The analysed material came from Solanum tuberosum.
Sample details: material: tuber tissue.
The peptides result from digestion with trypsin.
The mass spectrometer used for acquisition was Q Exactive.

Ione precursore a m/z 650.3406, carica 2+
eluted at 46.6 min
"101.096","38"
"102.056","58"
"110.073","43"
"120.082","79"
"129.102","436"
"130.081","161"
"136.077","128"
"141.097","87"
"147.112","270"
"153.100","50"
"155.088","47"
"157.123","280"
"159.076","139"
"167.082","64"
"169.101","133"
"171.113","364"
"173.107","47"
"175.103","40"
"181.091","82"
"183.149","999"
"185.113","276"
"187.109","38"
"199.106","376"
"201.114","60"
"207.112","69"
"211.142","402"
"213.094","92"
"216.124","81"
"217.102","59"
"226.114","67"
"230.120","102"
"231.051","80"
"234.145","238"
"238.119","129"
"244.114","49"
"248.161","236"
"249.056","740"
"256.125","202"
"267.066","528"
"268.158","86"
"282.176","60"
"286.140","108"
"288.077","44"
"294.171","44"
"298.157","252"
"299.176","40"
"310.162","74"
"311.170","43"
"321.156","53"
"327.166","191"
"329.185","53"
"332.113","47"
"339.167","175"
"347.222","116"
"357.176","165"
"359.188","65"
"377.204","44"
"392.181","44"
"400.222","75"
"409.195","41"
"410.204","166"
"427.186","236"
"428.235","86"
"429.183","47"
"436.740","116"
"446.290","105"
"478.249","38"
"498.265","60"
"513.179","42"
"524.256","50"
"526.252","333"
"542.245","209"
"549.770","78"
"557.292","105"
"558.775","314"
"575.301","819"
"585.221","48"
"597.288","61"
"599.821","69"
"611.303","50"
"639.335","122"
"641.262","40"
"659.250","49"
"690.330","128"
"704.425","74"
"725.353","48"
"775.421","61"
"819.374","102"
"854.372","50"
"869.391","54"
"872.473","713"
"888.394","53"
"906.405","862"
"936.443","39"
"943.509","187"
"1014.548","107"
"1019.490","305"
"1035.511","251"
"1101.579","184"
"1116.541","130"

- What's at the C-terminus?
  K = lysine.

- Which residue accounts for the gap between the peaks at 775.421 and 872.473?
  Between the peaks lies a gap of 97.052, matching proline (P), for which the residue mass is 97.053.

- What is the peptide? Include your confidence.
  TPSAAPAEEVISK, firm

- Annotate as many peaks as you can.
  102.056 -> immonium E, 129.102 -> y1-H2O, 147.112 -> y1, 171.113 -> a2, 199.106 -> b2, 234.145 -> y2, 286.140 -> b3, 311.170 -> int. AAPA, 327.166 -> int. PSAA, 339.167 -> b4-H2O, 357.176 -> b4, 410.204 -> b5-H2O, 427.186 -> int. PAEE, 436.740 -> y8^2, 526.252 -> int. PAEEV, 599.821 -> y12^2, 639.335 -> int. PAEEVI, 725.353 -> b8, 775.421 -> y7, 872.473 -> y8, 943.509 -> y9, 1014.548 -> y10, 1101.579 -> y11

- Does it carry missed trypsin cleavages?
  Missed cleavages: none.

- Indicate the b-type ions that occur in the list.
  b2, b3, b4 and b8.